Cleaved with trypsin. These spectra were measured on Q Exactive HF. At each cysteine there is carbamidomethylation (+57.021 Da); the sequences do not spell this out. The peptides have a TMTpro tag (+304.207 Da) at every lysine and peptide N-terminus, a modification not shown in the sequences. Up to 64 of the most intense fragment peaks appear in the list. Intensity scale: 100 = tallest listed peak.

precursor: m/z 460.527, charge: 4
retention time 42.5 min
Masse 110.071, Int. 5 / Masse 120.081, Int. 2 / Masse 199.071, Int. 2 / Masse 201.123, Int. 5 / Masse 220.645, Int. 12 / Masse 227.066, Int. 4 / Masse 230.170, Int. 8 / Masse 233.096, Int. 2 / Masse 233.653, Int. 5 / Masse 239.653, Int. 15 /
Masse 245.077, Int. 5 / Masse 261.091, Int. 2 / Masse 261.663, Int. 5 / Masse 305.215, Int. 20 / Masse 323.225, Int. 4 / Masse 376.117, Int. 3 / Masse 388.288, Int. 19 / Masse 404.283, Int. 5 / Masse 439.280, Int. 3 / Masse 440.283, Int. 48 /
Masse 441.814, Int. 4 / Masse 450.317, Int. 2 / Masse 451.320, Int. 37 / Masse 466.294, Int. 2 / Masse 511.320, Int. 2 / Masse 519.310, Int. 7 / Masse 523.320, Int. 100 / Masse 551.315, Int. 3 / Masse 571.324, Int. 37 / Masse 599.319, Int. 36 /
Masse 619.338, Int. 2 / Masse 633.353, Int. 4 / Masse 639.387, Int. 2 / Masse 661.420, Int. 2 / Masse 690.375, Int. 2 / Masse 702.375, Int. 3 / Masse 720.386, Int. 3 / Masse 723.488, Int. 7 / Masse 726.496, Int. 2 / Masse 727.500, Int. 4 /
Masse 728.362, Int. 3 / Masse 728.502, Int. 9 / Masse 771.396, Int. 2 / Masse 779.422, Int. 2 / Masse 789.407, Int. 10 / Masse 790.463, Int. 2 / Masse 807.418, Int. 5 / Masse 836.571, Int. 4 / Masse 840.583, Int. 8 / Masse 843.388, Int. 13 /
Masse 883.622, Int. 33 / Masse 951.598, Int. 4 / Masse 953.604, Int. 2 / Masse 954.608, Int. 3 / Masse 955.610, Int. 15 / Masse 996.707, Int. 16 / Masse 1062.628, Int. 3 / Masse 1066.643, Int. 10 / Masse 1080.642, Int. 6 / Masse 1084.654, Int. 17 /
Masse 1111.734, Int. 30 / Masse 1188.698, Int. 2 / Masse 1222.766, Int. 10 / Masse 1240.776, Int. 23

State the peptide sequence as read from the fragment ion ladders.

Precursor neutral mass is 1838.079 Da (m/z 460.527, charge state 4+).

From a start of water plus a proton (19.018), the y ions read from the C-terminal end:
y1 451.320: +432.302 = K(+304.21)
y2 883.622: +432.302 = K(+304.21)
y3 996.707: +113.085 = L/I
y4 1111.734: +115.027 = D
y5 1240.776: +129.042 = E
What remains between the final y ion and the whole peptide (MH+)? 598.31 = a gap (could be F + M(+15.99), or M + Y, after taking off the terminal +304.21, in either order)

b ladder, read from the N-terminal end, beginning with a proton (1.007):
b2 599.319: +598.312 = a gap (could be F + M(+15.99), or M + Y, after taking off the terminal +304.21, in either order)
b3 728.362: +129.043 = E
b4 843.388: +115.026 = D
Whole peptide (MH+, less water) minus the last b ion: 977.69 = an open gap

The steps fix (598.312 Da)EDLKK, where a mass stands for residues that they leave open. Leu and Ile weigh the same, so both are written L.

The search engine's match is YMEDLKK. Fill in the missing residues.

598.312 = [TMTpro]-YM (calculated 598.311)
The whole peptide comes to 1838.079 Da, against 1838.079 measured.

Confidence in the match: firm
Annotation: int(ED-H2O) = 227.07 | int(ME-CO) = 233.10 | int(ED) = 245.08 | int(ME) = 261.09 | tag ion = 305.22 | int(MED) = 376.12 | a1+ = 440.28 | y1+ = 451.32 | a2+ = 571.32 | b2+ = 599.32 | int(DLK) = 661.42 | b3+ = 728.36 | int(EDLK) = 790.46 | b4+ = 843.39 | y2+ = 883.62 | y3+ = 996.71 | y4+ = 1111.73 | y5-H2O+ = 1222.77 | y5+ = 1240.78